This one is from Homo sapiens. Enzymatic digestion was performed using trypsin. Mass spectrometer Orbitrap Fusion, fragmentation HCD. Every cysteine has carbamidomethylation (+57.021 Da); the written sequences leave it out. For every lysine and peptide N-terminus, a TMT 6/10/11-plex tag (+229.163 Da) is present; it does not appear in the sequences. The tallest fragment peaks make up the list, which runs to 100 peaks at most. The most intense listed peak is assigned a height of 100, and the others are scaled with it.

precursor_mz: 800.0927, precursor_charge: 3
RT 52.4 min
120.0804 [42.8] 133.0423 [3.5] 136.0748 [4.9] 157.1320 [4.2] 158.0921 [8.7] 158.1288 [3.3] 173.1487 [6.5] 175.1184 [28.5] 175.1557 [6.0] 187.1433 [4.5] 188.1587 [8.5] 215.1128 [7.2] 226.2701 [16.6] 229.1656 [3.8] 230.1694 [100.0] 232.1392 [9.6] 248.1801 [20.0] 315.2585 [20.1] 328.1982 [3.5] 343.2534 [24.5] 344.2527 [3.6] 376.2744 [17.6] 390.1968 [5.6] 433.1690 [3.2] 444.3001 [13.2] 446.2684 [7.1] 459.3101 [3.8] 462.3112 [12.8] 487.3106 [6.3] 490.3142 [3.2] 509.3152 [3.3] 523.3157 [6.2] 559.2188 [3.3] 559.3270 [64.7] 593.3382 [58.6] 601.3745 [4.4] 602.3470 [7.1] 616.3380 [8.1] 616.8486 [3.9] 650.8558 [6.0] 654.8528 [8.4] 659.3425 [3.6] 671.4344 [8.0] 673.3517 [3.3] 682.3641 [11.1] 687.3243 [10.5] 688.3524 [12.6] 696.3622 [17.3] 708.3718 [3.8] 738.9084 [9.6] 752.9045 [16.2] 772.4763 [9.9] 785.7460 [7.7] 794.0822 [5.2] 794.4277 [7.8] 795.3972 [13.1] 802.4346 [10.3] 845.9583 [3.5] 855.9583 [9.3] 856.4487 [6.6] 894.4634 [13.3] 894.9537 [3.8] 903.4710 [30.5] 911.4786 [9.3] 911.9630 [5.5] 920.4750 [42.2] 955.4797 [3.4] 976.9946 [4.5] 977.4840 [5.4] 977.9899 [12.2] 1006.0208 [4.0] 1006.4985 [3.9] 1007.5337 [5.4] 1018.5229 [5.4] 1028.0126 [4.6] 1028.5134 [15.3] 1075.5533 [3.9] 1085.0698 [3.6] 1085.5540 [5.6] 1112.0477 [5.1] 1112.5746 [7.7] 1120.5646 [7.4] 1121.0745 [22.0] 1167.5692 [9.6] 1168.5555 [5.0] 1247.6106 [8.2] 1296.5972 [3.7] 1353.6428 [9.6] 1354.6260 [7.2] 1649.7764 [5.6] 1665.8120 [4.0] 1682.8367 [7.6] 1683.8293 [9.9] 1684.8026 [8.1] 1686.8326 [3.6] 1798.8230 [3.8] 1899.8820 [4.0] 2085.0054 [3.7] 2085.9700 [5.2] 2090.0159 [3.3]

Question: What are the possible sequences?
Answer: ITN[+0.9840]EKGECIVSDFTIGR
Confidence: high

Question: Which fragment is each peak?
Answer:
* 120.0804 = Imm-F
* 133.0423 = Imm-C(cam)
* 158.0921 = y(1)-NH3
* 175.1184 = y(1)
* 215.1128 = y(2)-NH3
* 230.1694 = cleaved tag
* 232.1392 = y(2)
* 315.2585 = a(1)
* 328.1982 = y(3)-NH3
* 343.2534 = b(1)
* 444.3001 = b(2)
* 446.2684 = y(4)
* 523.3157 = b(5)^2+
* 559.3270 = b(3)
* 593.3382 = y(5)
* 696.3622 = b(8)^2+
* 708.3718 = y(6)
* 752.9045 = b(9)^2+
* 794.0822 = precursor-H2O^3+
* 795.3972 = y(7)
* 802.4346 = b(10)^2+
* 845.9583 = b(11)^2+
* 855.9583 = y(13)^2+
* 894.4634 = y(8)
* 894.9537 = b(12)-NH3^2+
* 903.4710 = b(12)^2+
* 911.4786 = y(14)-H2O^2+
* 911.9630 = y(14)-NH3^2+
* 920.4750 = y(14)^2+
* 976.9946 = b(13)^2+
* 977.9899 = y(15)^2+
* 1018.5229 = b(14)-H2O^2+
* 1028.5134 = y(16)^2+
* 1075.5533 = b(15)-NH3^2+
* 1112.5746 = b(16)^2+
* 1167.5692 = y(10)
* 1353.6428 = y(12)